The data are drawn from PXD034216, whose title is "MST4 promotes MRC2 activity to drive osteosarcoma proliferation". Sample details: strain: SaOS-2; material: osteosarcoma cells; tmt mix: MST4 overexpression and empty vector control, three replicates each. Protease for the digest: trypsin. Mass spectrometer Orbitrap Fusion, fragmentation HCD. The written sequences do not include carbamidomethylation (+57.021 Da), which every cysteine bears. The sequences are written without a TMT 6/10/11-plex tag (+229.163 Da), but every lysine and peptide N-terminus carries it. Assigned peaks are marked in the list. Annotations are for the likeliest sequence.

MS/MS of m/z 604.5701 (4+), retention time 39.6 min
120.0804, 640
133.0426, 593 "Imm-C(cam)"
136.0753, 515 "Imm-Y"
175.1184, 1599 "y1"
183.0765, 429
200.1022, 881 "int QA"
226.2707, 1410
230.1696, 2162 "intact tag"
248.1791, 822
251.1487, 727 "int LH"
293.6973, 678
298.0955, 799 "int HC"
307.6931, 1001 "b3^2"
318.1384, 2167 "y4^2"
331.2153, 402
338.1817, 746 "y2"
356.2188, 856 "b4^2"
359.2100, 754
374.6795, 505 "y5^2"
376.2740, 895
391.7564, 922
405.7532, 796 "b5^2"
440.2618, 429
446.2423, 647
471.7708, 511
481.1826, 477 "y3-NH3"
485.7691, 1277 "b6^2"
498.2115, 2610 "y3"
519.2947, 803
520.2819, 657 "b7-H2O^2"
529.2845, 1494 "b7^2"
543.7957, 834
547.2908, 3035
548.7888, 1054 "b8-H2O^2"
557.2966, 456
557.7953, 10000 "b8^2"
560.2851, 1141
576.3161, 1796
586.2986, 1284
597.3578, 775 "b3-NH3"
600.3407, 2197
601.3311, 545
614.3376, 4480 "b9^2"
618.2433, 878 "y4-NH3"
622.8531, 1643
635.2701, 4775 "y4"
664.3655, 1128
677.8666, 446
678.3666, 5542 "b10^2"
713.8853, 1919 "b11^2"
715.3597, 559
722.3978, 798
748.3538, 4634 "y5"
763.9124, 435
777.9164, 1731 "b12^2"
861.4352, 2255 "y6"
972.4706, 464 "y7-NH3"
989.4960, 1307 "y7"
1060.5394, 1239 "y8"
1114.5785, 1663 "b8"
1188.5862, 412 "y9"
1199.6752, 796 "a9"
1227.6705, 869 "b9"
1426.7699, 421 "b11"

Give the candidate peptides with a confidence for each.
RVEPVCSGLQAQILHCYR (0.99)

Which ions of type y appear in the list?
y1, y2, y3, y4, y5, y6, y7, y8 and y9.

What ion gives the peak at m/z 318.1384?
That peak, m/z 318.1384, is y4^2: the last 4 residues (HCYR), charge 2+.

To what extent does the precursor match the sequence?
The calculated m/z equals 604.5701; accordingly, the error equals 0.0 ppm.

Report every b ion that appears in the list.
b3, b4, b5, b6, b7, b8, b9, b10, b11 and b12.